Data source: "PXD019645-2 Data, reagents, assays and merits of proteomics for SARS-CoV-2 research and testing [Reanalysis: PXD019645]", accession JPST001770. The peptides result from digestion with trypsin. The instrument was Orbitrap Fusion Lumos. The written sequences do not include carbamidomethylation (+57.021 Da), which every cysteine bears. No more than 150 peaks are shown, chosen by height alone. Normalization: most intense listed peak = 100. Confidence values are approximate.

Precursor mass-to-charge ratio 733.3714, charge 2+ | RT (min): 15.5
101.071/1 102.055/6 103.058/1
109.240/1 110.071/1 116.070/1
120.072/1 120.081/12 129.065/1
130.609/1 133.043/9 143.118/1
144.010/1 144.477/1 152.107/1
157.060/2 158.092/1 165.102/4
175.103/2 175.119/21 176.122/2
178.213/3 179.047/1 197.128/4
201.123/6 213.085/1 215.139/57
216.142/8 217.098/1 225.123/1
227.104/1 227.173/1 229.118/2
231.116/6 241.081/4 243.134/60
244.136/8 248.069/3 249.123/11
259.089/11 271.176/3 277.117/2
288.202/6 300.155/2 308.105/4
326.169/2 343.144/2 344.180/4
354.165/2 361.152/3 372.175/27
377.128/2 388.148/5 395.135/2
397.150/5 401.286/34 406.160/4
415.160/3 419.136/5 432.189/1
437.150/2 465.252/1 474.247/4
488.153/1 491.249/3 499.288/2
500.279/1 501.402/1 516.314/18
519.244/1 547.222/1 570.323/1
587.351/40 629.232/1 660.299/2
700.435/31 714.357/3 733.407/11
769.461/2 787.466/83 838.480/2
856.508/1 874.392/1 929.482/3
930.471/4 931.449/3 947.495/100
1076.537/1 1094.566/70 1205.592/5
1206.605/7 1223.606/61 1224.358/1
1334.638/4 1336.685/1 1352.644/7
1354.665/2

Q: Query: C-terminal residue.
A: Arginine [R].

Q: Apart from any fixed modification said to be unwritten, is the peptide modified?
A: No, none to report.

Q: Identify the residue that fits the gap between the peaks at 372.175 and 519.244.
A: A gap of 147.069 fits phenylalanine (F), residue mass 147.068.

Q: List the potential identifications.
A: LEEFCSLADLIR - near certain

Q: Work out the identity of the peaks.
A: 947.495 (y(8)+), 787.466 (y(7)+), 1094.566 (y(9)+), 1223.606 (y(10)+), 243.134 (b(2)+), 215.139 (a(2)+), 587.351 (y(5)+), 401.286 (y(3)+), 700.435 (y(6)+), 372.175 (b(3)+), 175.119 (y(1)+), 516.314 (y(4)+), 120.081 (imm(F)), 249.123 (EF-CO internal), 133.043 (imm(C(cam))), 244.136 (b(2)+ 13C), 216.142 (a(2)+ 13C), 1352.644 (y(11)+), 1206.605 (y(10)-H2O+ 13C), 102.055 (imm(E)), 288.202 (y(2)+), 201.123 (SL internal), 388.148 (EEF-H2O internal), 1205.592 (y(10)-H2O+), 419.136 (EFC-H2O internal), 308.105 (FC internal), 930.471 (y(8)-NH3+), 474.247 (y(8)++), 344.180 (a(3)+), 406.160 (EEF internal), 1334.638 (y(11)-H2O+), 271.176 (y(2)-NH3+), 248.069 (CS internal), 491.249 (a(4)+), 929.482 (y(8)-H2O+), 361.152 (CSL internal), 277.117 (EF internal), 437.150 (EFC internal), 300.155 (LAD internal), 343.144 (CSL-H2O internal), 499.288 (y(4)-NH3+), 354.165 (b(3)-H2O+), 176.122 (y(1)+ 13C), 377.128 (FCS-H2O internal), 395.135 (FCS internal), 769.461 (y(7)-H2O+), 229.118 (DL internal), 519.244 (b(4)+), 227.173 (LI internal), 432.189 (CSLA internal), 570.323 (y(5)-NH3+), 158.092 (y(1)-NH3+), 465.252 (y(8)-H2O++), 225.123 (b(2)-H2O+), 103.058 (imm(E) 13C)

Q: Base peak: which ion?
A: The ion y(8)+ gives the peak at m/z 947.495; it corresponds to the last 8 residues (CSLADLIR), charge 1+.